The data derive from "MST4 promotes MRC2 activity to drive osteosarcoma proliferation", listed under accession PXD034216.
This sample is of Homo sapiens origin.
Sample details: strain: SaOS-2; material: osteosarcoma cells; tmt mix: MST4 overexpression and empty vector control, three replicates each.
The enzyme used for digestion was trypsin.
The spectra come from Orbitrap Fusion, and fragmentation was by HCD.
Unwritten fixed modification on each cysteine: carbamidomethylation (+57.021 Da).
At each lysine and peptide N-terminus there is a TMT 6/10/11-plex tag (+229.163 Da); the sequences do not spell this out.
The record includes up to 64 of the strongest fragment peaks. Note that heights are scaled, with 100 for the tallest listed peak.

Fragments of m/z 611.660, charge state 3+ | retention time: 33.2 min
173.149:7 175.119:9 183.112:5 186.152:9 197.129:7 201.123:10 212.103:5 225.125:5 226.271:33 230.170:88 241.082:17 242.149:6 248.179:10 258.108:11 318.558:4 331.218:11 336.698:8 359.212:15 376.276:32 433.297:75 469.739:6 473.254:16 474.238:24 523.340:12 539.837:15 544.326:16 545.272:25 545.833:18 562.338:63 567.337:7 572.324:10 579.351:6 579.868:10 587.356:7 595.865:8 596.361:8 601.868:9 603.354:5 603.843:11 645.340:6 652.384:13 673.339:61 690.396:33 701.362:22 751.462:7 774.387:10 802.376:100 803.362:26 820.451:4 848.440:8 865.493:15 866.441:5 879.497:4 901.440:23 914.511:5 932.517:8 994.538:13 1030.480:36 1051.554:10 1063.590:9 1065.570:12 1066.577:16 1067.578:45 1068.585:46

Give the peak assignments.
cleaved tag 230.17
internal-LQ 242.15
internal-QE 258.11
a1 331.22
y4-18^2 336.70
b1 359.21
y1 376.28
y2 433.30
b2 474.24
y3-18 544.33
b3 545.27
y3 562.34
a4 645.34
b4 673.34
y4 690.40
b5 802.38
b6 901.44
y6-18 914.51
y6 932.52
b7 1030.48

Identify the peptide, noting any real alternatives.
EDAQEVELQEGK
Confidence: near certain, 99%

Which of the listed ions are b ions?
b1, b2, b3, b4, b5, b6 and b7.

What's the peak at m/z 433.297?
m/z 433.297 is y2: the last 2 residues (GK), charge 1+.

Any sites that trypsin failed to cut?
Count: 0.